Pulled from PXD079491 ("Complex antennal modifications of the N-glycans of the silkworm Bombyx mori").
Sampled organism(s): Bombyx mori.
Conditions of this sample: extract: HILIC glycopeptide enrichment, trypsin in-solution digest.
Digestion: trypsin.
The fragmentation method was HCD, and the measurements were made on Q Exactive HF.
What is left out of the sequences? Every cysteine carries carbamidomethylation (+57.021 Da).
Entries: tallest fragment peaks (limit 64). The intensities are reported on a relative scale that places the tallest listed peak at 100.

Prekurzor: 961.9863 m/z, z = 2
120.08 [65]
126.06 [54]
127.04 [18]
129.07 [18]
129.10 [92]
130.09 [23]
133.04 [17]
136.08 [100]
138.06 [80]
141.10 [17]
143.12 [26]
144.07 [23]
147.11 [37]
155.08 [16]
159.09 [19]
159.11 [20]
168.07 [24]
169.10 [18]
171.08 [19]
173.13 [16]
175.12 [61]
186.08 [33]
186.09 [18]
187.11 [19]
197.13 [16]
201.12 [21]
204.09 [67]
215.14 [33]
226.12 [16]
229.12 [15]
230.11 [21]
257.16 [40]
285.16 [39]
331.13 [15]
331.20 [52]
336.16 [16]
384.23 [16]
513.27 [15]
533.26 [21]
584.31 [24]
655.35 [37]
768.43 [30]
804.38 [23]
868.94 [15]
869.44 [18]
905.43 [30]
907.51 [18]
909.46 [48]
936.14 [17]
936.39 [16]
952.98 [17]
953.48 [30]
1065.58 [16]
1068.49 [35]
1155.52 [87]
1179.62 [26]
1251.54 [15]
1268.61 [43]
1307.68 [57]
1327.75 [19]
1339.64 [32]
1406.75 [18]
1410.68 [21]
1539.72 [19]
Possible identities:
1. AGGVVEAAISYTGDVSDPSK: 0.99
Mods: none
Theoretical neutral mass: 1921.9269 Da
Share of listed intensity explained: 47%
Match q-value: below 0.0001
Order not shown by the fragments: A1-G2, G13-V15, S16-D17, P18-S19
Peak identities:
- 129.07: b2
- 129.10: y1-H2O
- 130.09: y1-NH3
- 136.08: imm. Y
- 147.11: y1
- 186.09: b3
- 257.16: a4
- 285.16: b4
- 331.20: y3
- 384.23: b5
- 513.27: b6
- 533.26: y5
- 584.31: b7
- 655.35: b8
- 768.43: b9
- 804.38: y8
- 869.44: y17^2+
- 905.43: y9
- 952.98: p-H2O^2+
- 953.48: p-H2O^2+ 13C
- 1068.49: y10
- 1155.52: y11
- 1268.61: y12
- 1339.64: y13
- 1410.68: y14
- 1539.72: y15